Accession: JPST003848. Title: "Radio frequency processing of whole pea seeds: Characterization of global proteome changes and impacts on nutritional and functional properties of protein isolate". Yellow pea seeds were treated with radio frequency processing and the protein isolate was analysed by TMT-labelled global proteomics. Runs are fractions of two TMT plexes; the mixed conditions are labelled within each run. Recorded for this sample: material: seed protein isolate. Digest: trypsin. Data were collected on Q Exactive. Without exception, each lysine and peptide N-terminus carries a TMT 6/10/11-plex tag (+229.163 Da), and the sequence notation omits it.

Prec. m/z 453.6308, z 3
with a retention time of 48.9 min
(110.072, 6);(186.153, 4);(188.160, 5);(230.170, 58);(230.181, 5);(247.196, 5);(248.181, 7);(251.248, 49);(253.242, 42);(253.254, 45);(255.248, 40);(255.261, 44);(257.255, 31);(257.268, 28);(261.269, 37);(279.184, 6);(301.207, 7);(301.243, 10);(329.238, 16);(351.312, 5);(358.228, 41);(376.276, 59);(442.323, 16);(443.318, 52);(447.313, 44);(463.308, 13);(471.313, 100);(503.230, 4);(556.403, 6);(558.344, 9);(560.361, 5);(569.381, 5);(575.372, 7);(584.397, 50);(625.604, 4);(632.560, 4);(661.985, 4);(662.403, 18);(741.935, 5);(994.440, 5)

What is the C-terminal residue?
Lysine, symbol K.

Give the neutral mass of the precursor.
1357.871 Da; that is (m/z − 1.00728) times 3.

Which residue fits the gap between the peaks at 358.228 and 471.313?
The interval measures 113.085 and matches leucine or isoleucine (L/I), residue mass 113.084.

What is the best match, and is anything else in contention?
AGIIISQAK 99%

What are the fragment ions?
376.276 = y1, 447.313 = y2, 575.372 = y3, 662.403 = y4, 301.207 = b1, 358.228 = b2, 471.313 = b3, 584.397 = b4, 558.344 = y3-NH3, 443.318 = a3, 556.403 = a4, 230.170 = whole tag

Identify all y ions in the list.
y1, y2, y3 and y4.

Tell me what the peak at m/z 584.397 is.
m/z 584.397: b4, the first 4 residues (AGII), charge 1+.

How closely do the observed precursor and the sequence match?
Theory gives m/z 453.6306; the error is then +0.5 ppm.

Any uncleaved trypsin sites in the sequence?
Missed cleavages: none.